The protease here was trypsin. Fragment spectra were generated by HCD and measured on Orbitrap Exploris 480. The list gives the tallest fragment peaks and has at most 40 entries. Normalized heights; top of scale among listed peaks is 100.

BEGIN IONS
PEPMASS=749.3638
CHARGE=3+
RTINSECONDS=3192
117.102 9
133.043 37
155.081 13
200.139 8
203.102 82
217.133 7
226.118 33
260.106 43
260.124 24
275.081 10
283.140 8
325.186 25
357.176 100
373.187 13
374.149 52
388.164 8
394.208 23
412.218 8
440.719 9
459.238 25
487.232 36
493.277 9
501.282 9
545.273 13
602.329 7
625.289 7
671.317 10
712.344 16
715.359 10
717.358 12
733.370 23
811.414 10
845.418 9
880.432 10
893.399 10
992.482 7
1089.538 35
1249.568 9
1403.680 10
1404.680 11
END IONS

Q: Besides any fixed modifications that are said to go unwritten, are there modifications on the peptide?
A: Yes. To report: carbamidomethylation on C2 and carbamidomethylation on C10.

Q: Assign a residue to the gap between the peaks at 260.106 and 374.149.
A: Spacing 114.043 -> asparagine (N), residue mass 114.043.

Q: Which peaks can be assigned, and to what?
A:
imm C(cam): 133.043
internal PG: 155.081
y2: 203.102
internal PQ: 226.118
b2: 260.106
y3: 260.124
internal C[Carbamidomethyl]N: 275.081
internal NIP: 325.186
y4: 357.176
internal PFQ: 373.187
b3: 374.149
internal C[Carbamidomethyl]NI: 388.164
internal PQVS: 412.218
a4: 459.238
b4: 487.232
internal PFQK: 501.282
y10++: 545.273
internal PFQKT: 602.329
y11++: 625.289
internal PQVSVC[Carbamidomethyl]: 671.317
b6: 712.344
y7: 717.358
internal PFQKTM: 733.370
b7: 811.414
y8: 845.418
y16++: 880.432
y9: 992.482
y10: 1089.538
y11: 1249.568

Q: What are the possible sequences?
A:
* VC[Carbamidomethyl]NIPQVSVC[Carbamidomethyl]PFQKTMPGPS [99%]